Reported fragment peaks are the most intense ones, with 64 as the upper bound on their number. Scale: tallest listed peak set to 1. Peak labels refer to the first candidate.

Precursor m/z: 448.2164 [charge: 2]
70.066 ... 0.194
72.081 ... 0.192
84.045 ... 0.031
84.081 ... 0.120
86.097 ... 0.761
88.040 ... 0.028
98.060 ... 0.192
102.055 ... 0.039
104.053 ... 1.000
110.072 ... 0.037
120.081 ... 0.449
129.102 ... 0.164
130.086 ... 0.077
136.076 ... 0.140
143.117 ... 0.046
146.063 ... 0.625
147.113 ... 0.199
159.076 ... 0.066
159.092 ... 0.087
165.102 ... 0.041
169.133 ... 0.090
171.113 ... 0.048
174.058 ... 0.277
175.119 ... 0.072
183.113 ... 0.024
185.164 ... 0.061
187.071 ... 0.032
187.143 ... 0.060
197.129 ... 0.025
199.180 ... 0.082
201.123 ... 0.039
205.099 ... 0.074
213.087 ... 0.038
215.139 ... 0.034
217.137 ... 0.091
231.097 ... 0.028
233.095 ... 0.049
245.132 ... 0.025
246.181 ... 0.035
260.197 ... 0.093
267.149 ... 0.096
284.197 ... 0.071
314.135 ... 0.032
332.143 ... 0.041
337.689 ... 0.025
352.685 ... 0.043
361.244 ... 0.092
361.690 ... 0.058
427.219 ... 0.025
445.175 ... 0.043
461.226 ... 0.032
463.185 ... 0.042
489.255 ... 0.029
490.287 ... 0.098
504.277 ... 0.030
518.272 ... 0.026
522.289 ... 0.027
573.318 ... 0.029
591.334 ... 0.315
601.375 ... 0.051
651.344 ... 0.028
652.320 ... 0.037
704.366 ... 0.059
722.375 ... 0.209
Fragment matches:
  147.113 y1 +K
  260.197 y2 +L
  361.244 y3 +T
  490.287 y4 +E
  591.334 y5 +T
  722.375 y6 +M
  361.690 y6++
  174.058 b1 +(ac)-M
  129.102 y1-H2O
  130.086 y1-NH3
  573.318 y5-H2O
  704.366 y6-H2O
  352.685 y6-H2O++
  146.063 a1
  187.143 TL-CO internal
  197.129 TL-H2O internal
  205.099 MT-CO internal
  213.087 TE-H2O internal
  215.139 TL internal
  231.097 TE internal
  233.095 MT internal
  314.135 TET-H2O internal
  332.143 TET internal
  463.185 MTET internal
  84.045 immonium E-H2O
  84.081 immonium K-NH3
  86.097 immonium L/I
  102.055 immonium E
  104.053 immonium M
Proposed peptide: (ac)-MMTETLK
ID confidence: very high
Mods: acetylation on the N-terminus
Formula: C37H66N8O13S2
Theoretical neutral mass: 894.4191 Da
Precursor error: -0.9 ppm
Share of listed intensity explained: 65%
Source protein: RNA helicase (PSYICH_LOCUS1688, A0A9P0CEE1)
Protein positions: 1-7
Species: Psylliodes chrysocephalus
Order not fixed by the main ion series: none

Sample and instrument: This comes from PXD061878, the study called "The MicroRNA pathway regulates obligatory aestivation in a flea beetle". The biological material was derived from Psylliodes chrysocephalus. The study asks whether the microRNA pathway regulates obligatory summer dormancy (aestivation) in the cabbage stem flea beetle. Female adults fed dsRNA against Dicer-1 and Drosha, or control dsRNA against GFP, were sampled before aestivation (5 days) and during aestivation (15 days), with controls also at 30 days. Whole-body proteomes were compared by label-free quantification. The digesting enzyme was trypsin. Spectra were recorded on Q Exactive using HCD fragmentation.